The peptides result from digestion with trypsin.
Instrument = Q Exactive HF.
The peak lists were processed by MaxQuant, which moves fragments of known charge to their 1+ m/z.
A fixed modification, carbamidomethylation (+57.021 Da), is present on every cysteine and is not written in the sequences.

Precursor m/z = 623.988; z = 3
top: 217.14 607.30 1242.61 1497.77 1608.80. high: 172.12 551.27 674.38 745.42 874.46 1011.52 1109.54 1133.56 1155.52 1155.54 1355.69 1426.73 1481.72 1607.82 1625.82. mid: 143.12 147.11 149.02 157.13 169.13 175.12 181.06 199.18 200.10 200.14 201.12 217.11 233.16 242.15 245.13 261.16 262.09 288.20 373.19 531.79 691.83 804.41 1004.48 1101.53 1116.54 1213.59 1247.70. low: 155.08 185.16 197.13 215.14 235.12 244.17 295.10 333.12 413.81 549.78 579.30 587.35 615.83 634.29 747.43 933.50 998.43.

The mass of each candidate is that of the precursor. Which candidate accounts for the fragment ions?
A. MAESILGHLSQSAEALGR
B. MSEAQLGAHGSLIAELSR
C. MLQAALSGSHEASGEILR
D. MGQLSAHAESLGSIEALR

Answer: C, MLQAALSGSHEASGEILR. Count the b and y ions that match: 1 for A, 2 for B, 15 for C and 4 for D.

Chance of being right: 99%
What each peak is:
ion	m/z
y1	175.12
y2	288.20
y5	587.35
y6	674.38
y7	745.42
y8	874.46
y9	1011.52
y10++	549.78
y12	1242.61
y13	1355.69
y14	1426.73
y15	1497.77
y16	1625.82
b2	245.13
b3	373.19
y16-H2O	1607.82
y16-NH3	1608.80
y16-H2O++	804.41
a2	217.14
QA internal	200.10
LS internal	201.12
LQ internal	242.15